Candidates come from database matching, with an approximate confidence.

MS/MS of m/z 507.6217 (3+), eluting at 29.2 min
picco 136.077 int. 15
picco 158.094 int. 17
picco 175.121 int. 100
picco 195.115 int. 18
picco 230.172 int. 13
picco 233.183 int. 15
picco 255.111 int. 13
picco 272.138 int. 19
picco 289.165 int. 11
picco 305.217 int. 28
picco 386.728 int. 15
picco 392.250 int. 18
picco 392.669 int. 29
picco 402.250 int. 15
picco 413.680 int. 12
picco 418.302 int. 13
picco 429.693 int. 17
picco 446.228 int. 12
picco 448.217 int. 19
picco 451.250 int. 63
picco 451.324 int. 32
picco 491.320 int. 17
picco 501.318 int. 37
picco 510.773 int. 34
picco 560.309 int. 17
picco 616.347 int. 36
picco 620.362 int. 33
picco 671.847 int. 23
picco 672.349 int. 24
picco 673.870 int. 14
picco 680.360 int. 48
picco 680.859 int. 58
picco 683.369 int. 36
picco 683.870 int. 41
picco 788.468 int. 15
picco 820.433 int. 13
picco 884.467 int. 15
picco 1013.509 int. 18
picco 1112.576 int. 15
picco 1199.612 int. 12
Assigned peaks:
158.094	y(1)-NH3
175.121	y(1)
272.138	y(2)-NH3
289.165	y(2)
305.217	whole tag
386.728	y(6)++
392.250	b(1)
402.250	y(3)
451.250	y(7)++
491.320	b(2)
501.318	y(4)
510.773	b(6)++
560.309	b(7)++
616.347	y(5)
620.362	b(3)
673.870	b(9)++
884.467	y(7)-NH3
1013.509	y(8)-NH3
1112.576	y(9)-NH3
First choice: (+304.21)-SVEERDVINR
P(correct): 0.99
Molecular formula: C57[13C]7H110N18[15N]2O22 | Monoisotopic mass: 1519.8279 Da | Matched intensity: 52% | Source protein: Rho GTPase-activating protein 32 (Arhgap32, Q811P8) | Residues: 942-951 | Species: Mus musculus | Measured neutral mass: 1519.843 Da | Residues the ladder does not order: none

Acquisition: Material from Mus musculus was analysed. Experimental condition: run type: fraction series; material: neocortex; fraction: basic pH fraction 30. Proteolysis: trypsin. Instrument = Orbitrap Exploris 480; fragmentation = HCD.